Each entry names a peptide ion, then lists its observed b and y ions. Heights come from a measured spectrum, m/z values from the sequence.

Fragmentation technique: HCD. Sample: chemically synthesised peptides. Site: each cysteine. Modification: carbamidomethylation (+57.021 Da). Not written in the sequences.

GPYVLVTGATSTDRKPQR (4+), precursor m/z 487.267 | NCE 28
155.081  10 b2
175.119  4 y1
228.814  1 y5+++
318.145  14 b3
342.717  8 y5++
363.532  7 y9+++
387.211  4 y10+++
406.218  4 y11+++
417.213  11 b4
439.901  16 y12+++
450.754  8 y7++
472.923  2 y13+++
494.270  21 y8++
510.618  2 y14+++
516.279  3 b15+++
530.297  24 b5
544.794  35 y9++
580.313  25 y10++
591.316  2 b17+++
608.823  84 y11++
629.366  11 b6
659.347  100 y12++
708.881  23 y13++
765.423  18 y14++
787.435  2 b8
814.958  1 y15++

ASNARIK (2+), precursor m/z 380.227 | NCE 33
147.113  49 y1
159.076  23 b2
244.171  1 y4++
250.632  2 b5++
260.197  6 y2
273.119  4 b3
301.193  15 y5++
307.174  1 b6++
344.709  40 y6++
416.298  13 y3
487.335  63 y4
500.258  15 b5
601.378  100 y5
613.342  5 b6
688.410  67 y6

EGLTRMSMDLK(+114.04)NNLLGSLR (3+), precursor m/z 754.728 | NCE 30
175.119  15 y1
187.071  4 b2
288.203  6 y2
300.155  3 b3
375.235  10 y3
432.257  83 y4
511.226  3 b9++
545.341  100 y5
557.304  9 b5
564.828  15 y9++
621.370  8 y10++
658.425  42 y6
688.345  8 b6
688.837  12 b11++
745.858  8 b12++
772.468  48 y7
775.377  9 b7
859.422  7 b14++
886.510  91 y8
906.417  15 b8
931.490  3 y15++
982.014  5 y16++
1021.444  58 b9
1128.648  8 y9
1134.528  37 b10

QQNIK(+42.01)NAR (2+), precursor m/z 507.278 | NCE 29
175.119  9 y1
246.156  12 y2
257.124  10 b2
322.198  5 y5++
360.199  45 y3
371.167  4 b3
379.219  6 y6++
484.251  2 b4
530.305  100 y4
643.389  25 y5
757.432  68 y6
768.400  3 b6

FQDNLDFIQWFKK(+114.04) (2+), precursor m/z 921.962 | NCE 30
261.156  77 y1
276.134  69 b2
389.251  100 y2
391.161  28 b3
536.319  90 y3
618.288  43 b5
722.398  93 y4
733.315  27 b6
850.457  37 y5
963.541  53 y6
1110.609  32 y7
1225.636  83 y8
1338.720  29 y9

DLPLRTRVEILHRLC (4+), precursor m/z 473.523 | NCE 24
179.048  11 y1
229.118  5 b2
292.133  4 y2
293.150  10 y4++
349.692  3 y5++
406.234  3 y6++
426.756  2 b7++
448.234  10 y3
481.953  5 b12+++
522.640  2 y12+++
533.986  16 b13+++
540.812  13 b9++
554.991  100 y13+++
571.681  12 b14+++
585.293  20 y4
592.686  3 y14+++
597.354  28 b10++
653.896  15 b11++
698.377  1 y5

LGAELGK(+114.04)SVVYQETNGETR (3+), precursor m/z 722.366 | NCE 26
171.113  23 b2
175.119  7 y1
242.150  22 b3
276.167  16 y2
339.164  3 y6++
371.193  53 b4
405.209  5 y3
462.231  28 y4
467.715  9 y8++
484.277  29 b5
485.272  12 b9++
534.806  10 b10++
541.298  6 b6
549.247  27 y9++
576.274  29 y5
616.338  4 b11++
677.321  71 y6
680.367  9 b12++
691.831  4 y12++
744.888  11 b13++
783.436  18 b7
806.364  100 y7
812.900  9 y13++
841.411  46 y14++
870.468  11 b8
897.953  28 y15++
934.422  74 y8
945.466  3 b17++
962.474  15 y16++
969.536  41 b9
997.993  7 y17++
1026.503  18 y18++
1068.605  68 b10
1097.486  78 y9
1196.554  27 y10
1231.668  16 b11
1295.623  4 y11
1382.655  8 y12